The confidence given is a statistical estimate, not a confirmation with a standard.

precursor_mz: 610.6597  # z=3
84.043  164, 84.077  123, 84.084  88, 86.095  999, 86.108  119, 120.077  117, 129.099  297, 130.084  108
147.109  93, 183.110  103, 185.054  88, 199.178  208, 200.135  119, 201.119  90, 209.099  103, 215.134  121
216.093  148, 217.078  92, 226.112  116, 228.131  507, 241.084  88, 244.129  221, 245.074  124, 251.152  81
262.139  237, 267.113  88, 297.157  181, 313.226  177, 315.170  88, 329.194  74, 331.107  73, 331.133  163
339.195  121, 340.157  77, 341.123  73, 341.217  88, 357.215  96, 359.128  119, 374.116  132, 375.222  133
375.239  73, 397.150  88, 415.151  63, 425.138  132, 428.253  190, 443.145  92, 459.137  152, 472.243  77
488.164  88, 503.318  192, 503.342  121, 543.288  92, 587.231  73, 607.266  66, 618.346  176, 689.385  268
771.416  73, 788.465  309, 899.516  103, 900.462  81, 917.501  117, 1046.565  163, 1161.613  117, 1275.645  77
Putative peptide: GGLILTNDEEIATKIDK, probability 90%
Modified residues: none
Elemental formula: C79H136N20O29
Calculated monoisotopic mass: 1828.9782 Da
Error: -11.4 ppm
Intensity explained: 55%
Cleavages seen: 11 of 16
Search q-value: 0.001
Protein match: Serine hydroxymethyltransferase (glyA, A0A377ISE8)
Residues: 233-249
Measured neutral mass: 1828.957 Da
Assignments:
84.043 E-18 immonium
86.095 L/I immonium
129.099 y1-18
130.084 y1-17
147.109 y1
200.135 a3
215.134 int(LT)
216.093 int(TN)
217.078 int(DE-28)
228.131 b3
244.129 y2-18
245.074 int(DE)
262.139 y2
313.226 a4
329.194 y6-18^2
341.217 b4
357.215 y3-18
374.116 int(DEE)
375.222 y3
488.164 int(NDEE)
503.318 y4
788.465 y7
899.516 y8-18
917.501 y8
1046.565 y9
1161.613 y10
1275.645 y11

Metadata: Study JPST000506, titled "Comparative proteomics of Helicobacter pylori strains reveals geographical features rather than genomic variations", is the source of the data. The sample: organism: Helicobacter pylori. Digestion was done with trypsin.